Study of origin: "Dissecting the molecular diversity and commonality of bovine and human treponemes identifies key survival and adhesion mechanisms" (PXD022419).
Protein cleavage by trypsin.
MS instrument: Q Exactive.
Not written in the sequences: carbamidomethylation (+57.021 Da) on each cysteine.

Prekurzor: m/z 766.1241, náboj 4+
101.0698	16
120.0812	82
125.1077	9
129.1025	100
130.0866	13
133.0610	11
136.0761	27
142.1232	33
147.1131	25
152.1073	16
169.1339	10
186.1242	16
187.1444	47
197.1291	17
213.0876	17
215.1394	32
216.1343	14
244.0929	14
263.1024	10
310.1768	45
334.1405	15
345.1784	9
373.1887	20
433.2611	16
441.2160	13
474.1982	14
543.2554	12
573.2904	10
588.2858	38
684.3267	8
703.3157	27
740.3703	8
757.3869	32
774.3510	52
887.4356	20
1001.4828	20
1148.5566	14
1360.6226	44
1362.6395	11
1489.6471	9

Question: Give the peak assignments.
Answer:
- 129.1025: y1-H2O+
- 120.0812: imm(F)
- 774.3510: y6+
- 187.1444: a2+
- 310.1768: y2+
- 1360.6226: y11+
- 588.2858: y4+
- 215.1394: b2+
- 757.3869: b7+
- 136.0761: imm(Y)
- 703.3157: y5+
- 147.1131: y1+
- 887.4356: y7+
- 373.1887: int. PFQ
- 1001.4828: y8+
- 197.1291: b2-H2O+
- 213.0876: int. PD
- 101.0698: imm(Q)
- 186.1242: int. GK
- 334.1405: int. ADF
- 474.1982: int. PDFN
- 1148.5566: y9+
- 216.1343: int. SK
- 244.0929: int. DQ
- 130.0866: y1-NH3+
- 441.2160: y3+
- 263.1024: int. DF
- 345.1784: int. SKE

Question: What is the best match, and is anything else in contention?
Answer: LTDQGKNPFQLDSKEPDFNLADFMYK - high, 99%

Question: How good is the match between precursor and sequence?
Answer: Calculation gives m/z 766.1207, hence an error of +4.4 ppm.